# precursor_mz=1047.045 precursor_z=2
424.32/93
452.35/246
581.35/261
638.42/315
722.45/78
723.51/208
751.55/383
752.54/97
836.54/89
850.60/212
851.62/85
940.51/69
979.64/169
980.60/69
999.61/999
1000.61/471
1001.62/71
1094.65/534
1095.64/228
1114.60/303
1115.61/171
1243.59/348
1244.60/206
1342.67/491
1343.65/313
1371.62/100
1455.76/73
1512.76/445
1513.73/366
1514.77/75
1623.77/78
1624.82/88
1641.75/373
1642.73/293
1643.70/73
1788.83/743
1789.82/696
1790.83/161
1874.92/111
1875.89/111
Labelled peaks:
- a1, 424.32
- b1, 452.35
- b2, 581.35
- b3, 638.42
- y6, 722.45
- a4, 723.51
- b4, 751.55
- b4 M+1, 752.54
- y7, 836.54
- b5, 850.60
- b5 M+1, 851.62
- b6, 979.64
- b6 M+1, 980.60
- y8, 999.61
- y8 M+1, 1000.61
- b7, 1094.65
- b7 M+1, 1095.64
- y9, 1114.60
- y9 M+1, 1115.61
- y10, 1243.59
- y10 M+1, 1244.60
- y11, 1342.67
- y11 M+1, 1343.65
- b9, 1371.62
- y12, 1455.76
- y13, 1512.76
- y13 M+1, 1513.73
- y14-H2O, 1623.77
- y14-NH3, 1624.82
- y14, 1641.75
- y14 M+1, 1642.73
Peptide: (itraq8)-FEGIVEDYNYGTLLR 99%
Modifications: an iTRAQ 8-plex tag on the N-terminus
Formula: C89[13C]7H145N22[15N]O29
Theoretical neutral mass: 2092.0784 Da
Cleavages seen: 9 of 14
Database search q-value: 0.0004
Order not fixed by the main ion series: Y10-R15

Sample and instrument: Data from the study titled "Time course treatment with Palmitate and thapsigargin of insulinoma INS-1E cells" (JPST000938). organism=Rattus rattus. Sample conditions: material: INS-1E insulinoma cells; strain: INS-1E. The digest was prepared with trypsin. Note that the data were acquired on LTQ Orbitrap Velos with CID fragmentation. Fragment tolerance: 0.5 m/z.